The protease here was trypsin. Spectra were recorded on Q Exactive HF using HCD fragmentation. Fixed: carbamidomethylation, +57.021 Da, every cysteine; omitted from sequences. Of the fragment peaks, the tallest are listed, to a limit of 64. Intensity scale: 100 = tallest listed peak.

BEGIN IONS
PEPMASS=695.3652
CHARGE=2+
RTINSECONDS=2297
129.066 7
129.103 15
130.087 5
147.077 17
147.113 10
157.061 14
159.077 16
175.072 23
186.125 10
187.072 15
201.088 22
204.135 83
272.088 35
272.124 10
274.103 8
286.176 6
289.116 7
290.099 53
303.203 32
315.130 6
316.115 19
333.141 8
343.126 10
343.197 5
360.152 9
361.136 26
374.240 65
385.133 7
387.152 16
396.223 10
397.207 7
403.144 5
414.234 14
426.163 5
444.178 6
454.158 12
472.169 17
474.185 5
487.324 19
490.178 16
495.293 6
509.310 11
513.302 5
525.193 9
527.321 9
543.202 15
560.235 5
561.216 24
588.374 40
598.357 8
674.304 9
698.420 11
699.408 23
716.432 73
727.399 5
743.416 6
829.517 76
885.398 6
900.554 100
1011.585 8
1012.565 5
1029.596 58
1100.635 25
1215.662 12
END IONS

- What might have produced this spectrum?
  SSN[Deamidated]AEAIQTIAVGK
Reliability: confident, 99%

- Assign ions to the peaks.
  129.103,y1-H2O
130.087,y1-NH3
147.077,a2
147.113,y1
157.061,b2-H2O
159.077,internal N[Deamidated]A-CO
175.072,b2
186.125,y2-H2O
187.072,internal N[Deamidated]A
201.088,internal AE
204.135,y2
272.088,b3-H2O
272.124,internal AEA
274.103,internal SN[Deamidated]A
286.176,y3-NH3
290.099,b3
303.203,y3
316.115,internal N[Deamidated]AE
333.141,a4
343.126,b4-H2O
343.197,internal IQT
361.136,b4
374.240,y4
387.152,internal N[Deamidated]AEA
403.144,internal SN[Deamidated]AE
414.234,internal AIQT
472.169,b5-H2O
487.324,y5
490.178,b5
543.202,b6-H2O
561.216,b6
588.374,y6
674.304,b7
698.420,y7-H2O
699.408,y7-NH3
716.432,y7
829.517,y8
885.398,b9-H2O
900.554,y9
1011.585,y10-H2O
1012.565,y10-NH3
1029.596,y10
1100.635,y11
1215.662,y12

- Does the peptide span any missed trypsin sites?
  It has none.

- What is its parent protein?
  chymotrypsin (ctrb.1, Q7SX97), residues 92 to 105.

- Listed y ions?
  y1, y2, y3, y4, y5, y6, y7, y8, y9, y10, y11 and y12.